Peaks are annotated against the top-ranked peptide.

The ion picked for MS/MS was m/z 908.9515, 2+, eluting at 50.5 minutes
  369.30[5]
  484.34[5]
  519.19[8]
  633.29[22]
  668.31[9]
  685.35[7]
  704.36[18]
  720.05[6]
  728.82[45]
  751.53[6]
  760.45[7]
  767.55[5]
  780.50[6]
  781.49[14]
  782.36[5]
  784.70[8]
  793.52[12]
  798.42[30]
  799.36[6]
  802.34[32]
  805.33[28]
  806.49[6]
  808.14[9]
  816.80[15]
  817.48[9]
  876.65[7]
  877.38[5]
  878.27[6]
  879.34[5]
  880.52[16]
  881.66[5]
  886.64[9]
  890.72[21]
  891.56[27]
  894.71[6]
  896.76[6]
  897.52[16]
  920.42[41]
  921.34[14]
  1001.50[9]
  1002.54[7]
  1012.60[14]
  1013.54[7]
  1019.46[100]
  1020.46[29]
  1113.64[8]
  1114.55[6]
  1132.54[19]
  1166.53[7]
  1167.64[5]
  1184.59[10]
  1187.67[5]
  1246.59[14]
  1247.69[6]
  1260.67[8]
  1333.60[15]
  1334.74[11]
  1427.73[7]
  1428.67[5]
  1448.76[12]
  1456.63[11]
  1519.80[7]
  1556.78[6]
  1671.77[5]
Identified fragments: b4 (369.30), b5 (484.34), y4 (519.19), y5 (633.29), b7-NH3 (668.31), b7 (685.35), y6 (704.36), y14 2+ (760.45), b8-H2O (780.50), b8-NH3 (781.49), b8-NH3 isotope (782.36), b8 (798.42), b8 isotope (799.36), y7 (805.33), y7 isotope (806.49), y15 2+ (816.80), b9-NH3 (880.52), b9-NH3 isotope (881.66), b9 (897.52), y8 (920.42), y8 isotope (921.34), y9-H2O (1001.50), y9-H2O isotope (1002.54), b10 (1012.60), b10 isotope (1013.54), y9 (1019.46), y9 isotope (1020.46), b11 (1113.64), y10 (1132.54), b12-H2O (1166.53), b12 (1184.59), y11 (1246.59), y11 isotope (1247.69), y12 (1333.60), y12 isotope (1334.74), b14 (1427.73), b14 isotope (1428.67), y13 (1448.76), y14 (1519.80), b15 (1556.78)
Matches:
1. ALLADSNIVDTANEENK: 99%
Mods: none | Elemental formula: C75H125N21O31 | Mass error: +1.9 ppm | Share of listed intensity explained: 68% | Backbone bonds with an ion: 14 of 16 | Source protein: Polygalacturonase (SAMN02745229_03080, A0A1M6B3J2) | Protein positions: 59-75 | Neutral mass: 1815.888 Da | Residues the ladder does not order: A1-L2, N16-K17

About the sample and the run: Cell pellets sonicated, proteins separated by SDS-PAGE with in-gel digestion, or S-Trap plus basic pH reversed-phase fractionation for pairwise pellets; supernatants enriched with StrataClean beads then gel. C18 nanoLC, CID data-dependent MS/MS on LTQ Orbitrap, Velos Pro or Elite. The digest was prepared with trypsin. Fragmentation was carried out by CID. MS2 resolution: low (0.5 m/z tolerance).